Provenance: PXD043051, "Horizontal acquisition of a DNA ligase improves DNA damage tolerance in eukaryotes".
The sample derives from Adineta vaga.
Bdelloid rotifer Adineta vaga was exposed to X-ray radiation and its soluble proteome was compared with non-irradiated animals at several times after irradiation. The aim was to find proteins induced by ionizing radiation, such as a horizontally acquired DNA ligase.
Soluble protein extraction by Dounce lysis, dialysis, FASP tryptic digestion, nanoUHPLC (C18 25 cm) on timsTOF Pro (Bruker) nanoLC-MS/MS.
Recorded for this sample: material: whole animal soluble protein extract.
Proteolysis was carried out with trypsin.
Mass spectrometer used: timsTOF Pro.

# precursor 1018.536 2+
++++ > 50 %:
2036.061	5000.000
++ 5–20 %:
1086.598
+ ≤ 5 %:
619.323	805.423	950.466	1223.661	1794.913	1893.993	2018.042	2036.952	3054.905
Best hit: AAVQLNDTHPALSVAELMR
Confidence: fairly confident
Runners-up: none
Calculated mass: 2035.0521 Da
Share of listed intensity explained: 60%
Backbone bonds with an ion: 6 of 18
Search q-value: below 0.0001
Neutral mass: 2035.057 Da
Fragment annotation: 619.323 [y5] | 805.423 [y7] | 950.466 [b9] | 1086.598 [y10] | 1223.661 [y11] | 1794.913 [y16] | 1893.993 [y17] | 2036.061 [precursor]